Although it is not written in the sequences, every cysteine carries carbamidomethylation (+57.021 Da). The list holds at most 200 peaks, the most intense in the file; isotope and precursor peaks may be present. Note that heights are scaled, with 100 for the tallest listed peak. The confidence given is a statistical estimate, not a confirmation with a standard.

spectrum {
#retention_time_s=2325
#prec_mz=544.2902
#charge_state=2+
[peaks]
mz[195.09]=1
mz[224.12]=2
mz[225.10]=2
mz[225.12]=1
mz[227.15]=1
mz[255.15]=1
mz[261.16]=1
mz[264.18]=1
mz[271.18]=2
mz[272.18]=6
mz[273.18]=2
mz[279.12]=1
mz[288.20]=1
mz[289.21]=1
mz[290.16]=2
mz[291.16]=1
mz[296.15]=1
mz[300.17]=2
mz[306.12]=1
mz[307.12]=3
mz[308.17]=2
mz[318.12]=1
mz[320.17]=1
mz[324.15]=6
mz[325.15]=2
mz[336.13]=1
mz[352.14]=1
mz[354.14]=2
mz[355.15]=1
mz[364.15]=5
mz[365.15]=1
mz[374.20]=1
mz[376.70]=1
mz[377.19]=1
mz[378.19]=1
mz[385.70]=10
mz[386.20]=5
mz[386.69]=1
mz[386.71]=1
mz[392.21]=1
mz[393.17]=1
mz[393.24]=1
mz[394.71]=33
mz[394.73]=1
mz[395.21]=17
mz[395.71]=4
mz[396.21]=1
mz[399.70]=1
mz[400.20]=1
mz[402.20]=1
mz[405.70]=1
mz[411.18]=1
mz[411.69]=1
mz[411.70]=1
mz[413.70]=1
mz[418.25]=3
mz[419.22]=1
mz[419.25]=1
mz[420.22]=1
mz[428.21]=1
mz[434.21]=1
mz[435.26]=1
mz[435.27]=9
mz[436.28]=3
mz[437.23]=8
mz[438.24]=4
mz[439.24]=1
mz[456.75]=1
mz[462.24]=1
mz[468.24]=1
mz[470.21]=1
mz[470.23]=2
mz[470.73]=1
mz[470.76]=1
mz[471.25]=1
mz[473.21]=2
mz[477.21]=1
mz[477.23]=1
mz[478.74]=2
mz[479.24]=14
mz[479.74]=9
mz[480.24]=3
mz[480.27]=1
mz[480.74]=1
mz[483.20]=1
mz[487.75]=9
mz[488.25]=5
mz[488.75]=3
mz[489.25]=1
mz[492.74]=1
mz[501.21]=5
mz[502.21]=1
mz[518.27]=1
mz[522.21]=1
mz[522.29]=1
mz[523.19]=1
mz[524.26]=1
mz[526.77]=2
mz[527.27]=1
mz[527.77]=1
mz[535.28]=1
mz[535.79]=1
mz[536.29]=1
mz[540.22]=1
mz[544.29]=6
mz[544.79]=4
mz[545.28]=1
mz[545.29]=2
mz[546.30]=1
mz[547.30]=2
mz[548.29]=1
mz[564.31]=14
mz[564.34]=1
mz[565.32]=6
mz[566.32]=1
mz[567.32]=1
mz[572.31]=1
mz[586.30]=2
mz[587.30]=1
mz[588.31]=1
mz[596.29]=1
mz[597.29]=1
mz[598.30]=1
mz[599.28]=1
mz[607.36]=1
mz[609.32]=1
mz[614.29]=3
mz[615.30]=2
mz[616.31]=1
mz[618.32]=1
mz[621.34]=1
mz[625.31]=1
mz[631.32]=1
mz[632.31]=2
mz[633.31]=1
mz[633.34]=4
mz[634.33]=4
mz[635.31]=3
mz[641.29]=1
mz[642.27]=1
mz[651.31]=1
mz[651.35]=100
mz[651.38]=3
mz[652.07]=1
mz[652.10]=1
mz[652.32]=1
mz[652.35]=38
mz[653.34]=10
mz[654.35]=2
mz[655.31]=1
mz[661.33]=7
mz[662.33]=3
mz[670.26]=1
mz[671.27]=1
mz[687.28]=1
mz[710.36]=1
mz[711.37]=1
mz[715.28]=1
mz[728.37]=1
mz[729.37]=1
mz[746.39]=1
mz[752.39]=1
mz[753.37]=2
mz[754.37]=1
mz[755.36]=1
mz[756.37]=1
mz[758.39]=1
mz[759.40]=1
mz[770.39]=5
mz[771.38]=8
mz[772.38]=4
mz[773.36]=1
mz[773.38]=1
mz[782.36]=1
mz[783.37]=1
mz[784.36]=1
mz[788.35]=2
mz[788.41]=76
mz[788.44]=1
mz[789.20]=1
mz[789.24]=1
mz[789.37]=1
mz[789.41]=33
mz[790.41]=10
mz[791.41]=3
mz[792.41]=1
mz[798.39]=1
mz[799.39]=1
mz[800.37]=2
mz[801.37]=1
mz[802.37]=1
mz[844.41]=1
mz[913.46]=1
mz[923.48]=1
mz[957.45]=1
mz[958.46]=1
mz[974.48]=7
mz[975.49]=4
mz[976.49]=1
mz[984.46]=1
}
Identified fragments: 288.20 -> y(2) +IR, 435.27 -> y(3) +F, 564.31 -> y(4) +E, 651.35 -> y(5) +S, 788.41 -> y(6) +H, 394.71 -> y(6)^2, 974.48 -> y(7) +W, 487.75 -> y(7)^2, 300.17 -> b(2) +LW, 437.23 -> b(3) +H, 524.26 -> b(4) +S, 800.37 -> b(6) +EF, 913.46 -> b(7) +I, 271.18 -> y(2)-NH3, 418.25 -> y(3)-NH3, 546.30 -> y(4)-H2O, 633.34 -> y(5)-H2O, 770.39 -> y(6)-H2O, 771.38 -> y(6)-NH3, 385.70 -> y(6)-H2O^2, 478.74 -> y(7)-H2O^2, 479.24 -> y(7)-NH3^2, 782.36 -> b(6)-H2O, 272.18 -> a(2), 772.38 -> a(6), 535.28 -> prec-H2O^2, 544.29 -> prec^2, 225.10 -> int HS, 261.16 -> int FI, 296.15 -> int WH-CO, 324.15 -> int WH, 336.13 -> int HSE-H2O, 354.14 -> int HSE, 364.15 -> int SEF, 477.23 -> int SEFI, 501.21 -> int HSEF, 540.22 -> int WHSE, 273.18 -> a(2) M+1, 325.15 -> int WH M+1, 355.15 -> int HSE M+1, 365.15 -> int SEF M+1, 386.20 -> y(6)-H2O^2 M+1, 386.71 -> y(6)-H2O^2 M+2, 395.21 -> y(6)^2 M+1, 395.71 -> y(6)^2 M+2, 396.21 -> y(6)^2 M+3, 419.25 -> y(3)-NH3 M+1, 436.28 -> y(3) M+1, 438.24 -> b(3) M+1, 439.24 -> b(3) M+2, 479.74 -> y(7)-NH3^2 M+1, 480.24 -> y(7)-NH3^2 M+2, 480.74 -> y(7)-NH3^2 M+3, 488.25 -> y(7)^2 M+1, 488.75 -> y(7)^2 M+2, 489.25 -> y(7)^2 M+3, 502.21 -> int HSEF M+1, 535.79 -> prec-H2O^2 M+1, 536.29 -> prec-H2O^2 M+2, 544.79 -> prec^2 M+1, 545.29 -> prec^2 M+2, 565.32 -> y(4) M+1, 566.32 -> y(4) M+2, 567.32 -> y(4) M+3, 773.38 -> a(6) M+1, 783.37 -> b(6)-H2O M+1, 801.37 -> b(6) M+1, 975.49 -> y(7) M+1, 976.49 -> y(7) M+2
Best candidate: LWHSEFIR 99%
Mods: none
Chemical formula: C52H74N14O12
Cleavages seen: 7 of 7
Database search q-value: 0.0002
Observed mass: 1086.566 Da
Order taken from the database: none

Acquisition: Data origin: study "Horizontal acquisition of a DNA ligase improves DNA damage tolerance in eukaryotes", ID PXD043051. The origin of the sample is Adineta vaga. Conditions of this sample: material: whole animal soluble protein extract. Enzyme: trypsin. Data acquired on timsTOF Pro.